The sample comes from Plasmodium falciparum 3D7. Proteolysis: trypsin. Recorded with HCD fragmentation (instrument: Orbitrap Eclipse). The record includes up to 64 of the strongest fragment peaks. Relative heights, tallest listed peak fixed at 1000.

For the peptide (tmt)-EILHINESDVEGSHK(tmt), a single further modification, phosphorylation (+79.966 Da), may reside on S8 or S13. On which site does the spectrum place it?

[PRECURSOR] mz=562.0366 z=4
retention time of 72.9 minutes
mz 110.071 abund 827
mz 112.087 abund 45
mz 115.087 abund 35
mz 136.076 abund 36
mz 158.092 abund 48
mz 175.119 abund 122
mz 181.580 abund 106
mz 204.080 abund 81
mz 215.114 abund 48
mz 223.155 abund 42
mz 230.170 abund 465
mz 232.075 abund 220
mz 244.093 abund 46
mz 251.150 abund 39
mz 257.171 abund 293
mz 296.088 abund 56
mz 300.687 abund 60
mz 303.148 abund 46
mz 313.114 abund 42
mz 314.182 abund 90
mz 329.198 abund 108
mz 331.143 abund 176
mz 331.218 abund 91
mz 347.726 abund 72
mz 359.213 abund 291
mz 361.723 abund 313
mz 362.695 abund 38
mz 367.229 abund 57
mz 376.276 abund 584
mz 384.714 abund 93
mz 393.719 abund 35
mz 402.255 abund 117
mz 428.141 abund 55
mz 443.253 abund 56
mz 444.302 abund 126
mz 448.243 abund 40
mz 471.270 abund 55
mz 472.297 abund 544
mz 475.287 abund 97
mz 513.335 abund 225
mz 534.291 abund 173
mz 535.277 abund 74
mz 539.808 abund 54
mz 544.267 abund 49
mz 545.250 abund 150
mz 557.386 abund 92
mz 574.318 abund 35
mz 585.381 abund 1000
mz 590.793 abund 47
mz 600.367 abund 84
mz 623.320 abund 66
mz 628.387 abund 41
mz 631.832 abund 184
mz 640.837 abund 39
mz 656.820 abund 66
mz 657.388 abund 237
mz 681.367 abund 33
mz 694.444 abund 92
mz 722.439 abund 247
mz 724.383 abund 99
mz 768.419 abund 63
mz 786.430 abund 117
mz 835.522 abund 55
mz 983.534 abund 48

The modification is located at S8, i.e. (tmt)-EILHINES(ph)DVEGSHK(tmt). Evidence: y4++ at 329.198, y4 at 657.388 and y5 at 786.430. Fits S8. Does not fit S13.

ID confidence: very strong
Fragment annotation: 110.07 = immonium H, 223.16 = int. LH-CO, 230.17 = tag ion, 244.09 = int. NE, 251.15 = int. LH, 257.17 = y2++, 300.69 = y3++, 329.20 = y4++, 331.22 = a1, 359.21 = b1, 361.72 = b4++, 376.28 = y1, 384.71 = y5-H2O++, 393.72 = y5++, 443.25 = y6++, 444.30 = a2, 472.30 = b2, 475.29 = b6++, 513.34 = y2, 535.28 = y8-H3PO4++, 539.81 = b7++, 557.39 = a3, 574.32 = b8-H3PO4++, 585.38 = b3, 600.37 = y3, 631.83 = b9-H3PO4++, 656.82 = y10-H3PO4++, 657.39 = y4, 681.37 = b10-H3PO4++, 694.44 = a4, 722.44 = b4, 768.42 = y5-H2O, 786.43 = y5, 835.52 = b5